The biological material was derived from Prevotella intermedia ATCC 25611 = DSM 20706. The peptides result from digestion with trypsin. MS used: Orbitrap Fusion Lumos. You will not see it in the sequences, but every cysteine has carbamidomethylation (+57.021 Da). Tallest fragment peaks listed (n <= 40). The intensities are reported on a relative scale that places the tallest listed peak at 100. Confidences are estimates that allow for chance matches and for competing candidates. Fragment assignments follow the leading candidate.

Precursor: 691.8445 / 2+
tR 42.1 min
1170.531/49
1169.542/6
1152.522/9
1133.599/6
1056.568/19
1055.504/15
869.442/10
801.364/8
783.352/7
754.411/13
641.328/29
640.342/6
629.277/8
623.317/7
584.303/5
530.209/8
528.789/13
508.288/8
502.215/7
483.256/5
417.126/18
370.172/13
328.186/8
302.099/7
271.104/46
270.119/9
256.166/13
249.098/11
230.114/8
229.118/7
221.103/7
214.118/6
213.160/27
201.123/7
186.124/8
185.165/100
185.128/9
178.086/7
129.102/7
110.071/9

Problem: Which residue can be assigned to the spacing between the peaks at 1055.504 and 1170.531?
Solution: The difference is 115.027, which corresponds to aspartate (D), residue mass 115.027.

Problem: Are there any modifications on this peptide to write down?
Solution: Yes; deamidation on N13.

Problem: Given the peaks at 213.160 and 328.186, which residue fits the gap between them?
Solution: Gap 115.026: aspartate (D), residue mass 115.027.

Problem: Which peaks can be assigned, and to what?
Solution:
185.165  a2
1170.531  y11
271.104  y2
641.328  y6
213.160  b2
417.126  internal-DGED
1055.504  y10
370.172  y3
754.411  y7
869.442  y8
1152.522  y11-H2O
110.071  Imm-H
328.186  b3
629.277  b6
201.123  internal-ID-CO
302.099  internal-DGE
229.118  internal-ID
623.317  y6-H2O
483.256  y4
584.303  y5

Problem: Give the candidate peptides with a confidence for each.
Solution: VIDGEDIGTLVHN[+0.9840]
Confidence: 99%
Competing matches: -

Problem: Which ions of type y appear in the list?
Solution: y2, y3, y4, y5, y6, y7, y8, y10 and y11.

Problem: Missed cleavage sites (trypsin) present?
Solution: There are none.

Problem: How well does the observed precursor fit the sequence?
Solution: Expected m/z 691.8435; deviation +1.4 ppm.